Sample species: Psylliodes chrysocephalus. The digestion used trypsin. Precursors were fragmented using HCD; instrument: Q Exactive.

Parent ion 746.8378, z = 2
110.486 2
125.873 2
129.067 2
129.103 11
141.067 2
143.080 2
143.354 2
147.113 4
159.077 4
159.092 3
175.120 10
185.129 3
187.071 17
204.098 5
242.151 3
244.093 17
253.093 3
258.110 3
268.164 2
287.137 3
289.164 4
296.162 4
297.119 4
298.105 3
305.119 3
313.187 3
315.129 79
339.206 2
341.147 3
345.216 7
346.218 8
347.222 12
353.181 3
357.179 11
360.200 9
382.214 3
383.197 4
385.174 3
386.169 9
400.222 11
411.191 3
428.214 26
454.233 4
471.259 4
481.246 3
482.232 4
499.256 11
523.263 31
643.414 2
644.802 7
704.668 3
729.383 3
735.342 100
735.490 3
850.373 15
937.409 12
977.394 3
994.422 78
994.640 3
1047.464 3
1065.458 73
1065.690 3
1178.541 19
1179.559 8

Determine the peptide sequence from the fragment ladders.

With m/z 746.8378 and charge 2+, the precursor has a neutral mass of 1491.661 Da.

Reading from the C-terminal end, the y series starts at water plus a proton (19.018):
y1 175.120: +156.102 = R
y2 289.164: +114.044 = N
y3 360.200: +71.036 = A
y4 523.263: +163.063 = Y
y6 735.342: +212.079 = possibly D + P
y7 850.373: +115.031 = D
y8 937.409: +87.036 = S
y9 994.422: +57.013 = G
y10 1065.458: +71.036 = A
y11 1178.541: +113.083 = L/I
From: last y ion; to: whole peptide (MH+); difference: 314.13 = possibly Q + W

b series, read from the N-terminus, starting from a proton (1.007):
b? 187.071: +186.064 = possibly W, or A + D, or E + G
b? 315.129: +128.058 = Q
b? 428.214: +113.085 = L/I
b? 499.256: +71.042 = A

Partial sequence: <gap 186.064>QLAGSD<gap 212.079>YANR. I and L are not distinguished.

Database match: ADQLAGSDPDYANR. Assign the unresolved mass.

186.064 Da is AD, whose residues add up to 186.064.
212.079 Da is PD, whose residues add up to 212.080.
The whole peptide comes to 1491.659 Da, against 1491.661 measured.

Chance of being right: 0.99
Peak assignments:
  175.12 y1+
  289.16 y2+
  360.20 y3+
  523.26 y4+
  735.34 y6+
  850.37 y7+
  937.41 y8+
  994.42 y9+
  1065.46 y10+
  1178.54 y11+
  187.07 b2+
  315.13 b3+
  428.21 b4+
  499.26 b5+
  977.39 y9-NH3+
  1047.46 y10-H2O+
  644.80 y12-H2O++
  297.12 b3-H2O+
  298.11 b3-NH3+
  411.19 b4-NH3+
  481.25 b5-H2O+
  482.23 b5-NH3+
  159.08 a2+
  287.14 a3+
  400.22 a4+
  471.26 a5+
  129.07 int(AG)
  185.13 int(LA)
  242.15 int(QL)
  244.09 int(DQ)
  313.19 int(QLA)
  357.18 int(DQL)